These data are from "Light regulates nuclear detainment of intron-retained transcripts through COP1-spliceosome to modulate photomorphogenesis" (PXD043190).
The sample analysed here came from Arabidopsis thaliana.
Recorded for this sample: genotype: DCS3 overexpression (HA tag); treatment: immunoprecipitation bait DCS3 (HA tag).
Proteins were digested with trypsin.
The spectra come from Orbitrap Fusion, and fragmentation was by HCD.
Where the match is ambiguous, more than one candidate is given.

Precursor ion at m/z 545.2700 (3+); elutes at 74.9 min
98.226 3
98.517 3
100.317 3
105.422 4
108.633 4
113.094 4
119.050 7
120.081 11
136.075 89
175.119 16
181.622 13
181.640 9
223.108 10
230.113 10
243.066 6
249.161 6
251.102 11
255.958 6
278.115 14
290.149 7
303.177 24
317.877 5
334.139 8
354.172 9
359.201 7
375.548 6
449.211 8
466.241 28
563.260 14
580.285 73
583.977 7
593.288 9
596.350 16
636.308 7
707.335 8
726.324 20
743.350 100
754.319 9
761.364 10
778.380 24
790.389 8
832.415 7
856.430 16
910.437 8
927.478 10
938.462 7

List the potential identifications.
YSTQLNALYNYGAR 99%

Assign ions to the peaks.
136.075 [immonium Y]; 175.119 [y1]; 223.108 [a2]; 230.113 [internal TQ]; 251.102 [b2]; 278.115 [internal YN]; 303.177 [y3]; 334.139 [b3-H2O]; 449.211 [y4-NH3]; 466.241 [y4]; 563.260 [y5-NH3]; 580.285 [y5]; 593.288 [b5]; 707.335 [b6]; 726.324 [y6-NH3]; 743.350 [y6]; 778.380 [b7]; 856.430 [y7]; 910.437 [y8-NH3]; 927.478 [y8]

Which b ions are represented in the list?
b2, b5, b6 and b7.

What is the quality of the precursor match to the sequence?
-0.9 ppm, based on a calculated m/z of 545.2705.

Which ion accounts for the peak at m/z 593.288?
m/z 593.288 represents b5, namely the first 5 residues (YSTQL), charge 1+.